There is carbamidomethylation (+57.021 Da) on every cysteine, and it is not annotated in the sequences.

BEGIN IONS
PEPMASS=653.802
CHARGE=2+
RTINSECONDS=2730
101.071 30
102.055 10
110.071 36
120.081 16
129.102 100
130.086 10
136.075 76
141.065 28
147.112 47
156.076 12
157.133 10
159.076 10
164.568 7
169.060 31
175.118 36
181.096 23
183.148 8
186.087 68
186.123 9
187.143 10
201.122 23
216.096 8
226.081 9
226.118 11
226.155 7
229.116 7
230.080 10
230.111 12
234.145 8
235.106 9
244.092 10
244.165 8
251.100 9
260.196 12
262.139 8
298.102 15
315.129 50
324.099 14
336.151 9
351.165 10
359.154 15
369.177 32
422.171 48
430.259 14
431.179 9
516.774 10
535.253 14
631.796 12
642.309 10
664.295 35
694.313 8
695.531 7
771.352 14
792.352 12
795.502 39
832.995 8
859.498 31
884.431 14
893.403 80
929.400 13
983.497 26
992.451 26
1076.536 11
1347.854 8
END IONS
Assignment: ANEVTQEICDK - 0.99
Elemental formula: C52H87N15O22S
Share of listed intensity explained: 43%
Bonds covered: 9 of 10
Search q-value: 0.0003
Taxon: Mytilus edulis
Neutral mass: 1305.589 Da
Stretches of unproven order: A1-N2
Ion assignments: y1 (147.112) | y2 (262.139) | y3 (422.171) | y4 (535.253) | y5 (664.295) | y6 (792.352) | y7 (893.403) | b2 (186.087) | b3 (315.129) | y1-18 (129.102) | y1-17 (130.086) | b2-17 (169.060) | b3-17 (298.102) | int. TQE (359.154) | imm(Q) (101.071) | imm(E) (102.055)

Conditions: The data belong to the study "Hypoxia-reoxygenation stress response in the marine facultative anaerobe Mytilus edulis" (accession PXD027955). Material from Mytilus edulis was analysed. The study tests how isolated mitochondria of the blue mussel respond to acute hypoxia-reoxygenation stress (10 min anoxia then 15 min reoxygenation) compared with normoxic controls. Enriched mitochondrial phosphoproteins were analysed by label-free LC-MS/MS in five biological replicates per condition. Experimental condition: material: digestive gland mitochondria; extract: phosphoprotein enrichment; treatment: hypoxia-reoxygenation (10 min anoxia, 15 min reoxygenation). Proteolysis was carried out with trypsin. The instrument in this experiment was Q Exactive.